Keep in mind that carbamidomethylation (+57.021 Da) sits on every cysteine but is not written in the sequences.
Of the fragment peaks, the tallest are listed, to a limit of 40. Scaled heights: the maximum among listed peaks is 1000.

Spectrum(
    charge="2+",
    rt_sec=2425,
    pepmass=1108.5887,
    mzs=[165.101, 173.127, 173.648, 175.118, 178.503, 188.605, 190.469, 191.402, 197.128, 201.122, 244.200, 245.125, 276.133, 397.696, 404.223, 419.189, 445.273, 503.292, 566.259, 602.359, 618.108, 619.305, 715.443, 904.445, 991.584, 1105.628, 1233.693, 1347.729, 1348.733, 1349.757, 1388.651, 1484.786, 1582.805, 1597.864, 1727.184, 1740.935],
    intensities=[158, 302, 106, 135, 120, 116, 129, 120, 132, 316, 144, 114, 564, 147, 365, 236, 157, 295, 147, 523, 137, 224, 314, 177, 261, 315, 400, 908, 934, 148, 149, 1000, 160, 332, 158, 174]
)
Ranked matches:
1) SIFQE[+14.0157]LHNQNYLIVVATGR	90%
Modifications: methylation on E5; Elemental formula: C100H158N28O29; Calculated monoisotopic mass: 2215.1750 Da; Mass error: -5.5 ppm; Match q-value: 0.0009; Protein: Cof-like hydrolase (Fjoh_2727, A5FGB8); Location: 36-54; Organism: Flavobacterium johnsoniae; Order not fixed by the main ion series: S1-I2, F3-Q4, A16-G18
Fragment assignments: 173.127 is a2 | 175.118 is y1 | 201.122 is b2 | 276.133 is internal FQ | 404.223 is y4 | 419.189 is internal FQE[+14.0157] | 503.292 is y5 | 602.359 is y6 | 619.305 is b5 | 715.443 is y7 | 991.584 is y9 | 1105.628 is y10 | 1233.693 is y11 | 1347.729 is y12 | 1348.733 is y12 iso1 | 1388.651 is b11 | 1484.786 is y13 | 1597.864 is y14 | 1740.935 is y15

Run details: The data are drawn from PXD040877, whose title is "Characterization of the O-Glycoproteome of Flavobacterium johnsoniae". Material from Flavobacterium johnsoniae UW101 was analysed. Proteins were proteolysed with trypsin. Instrument for these spectra: Orbitrap Fusion Lumos.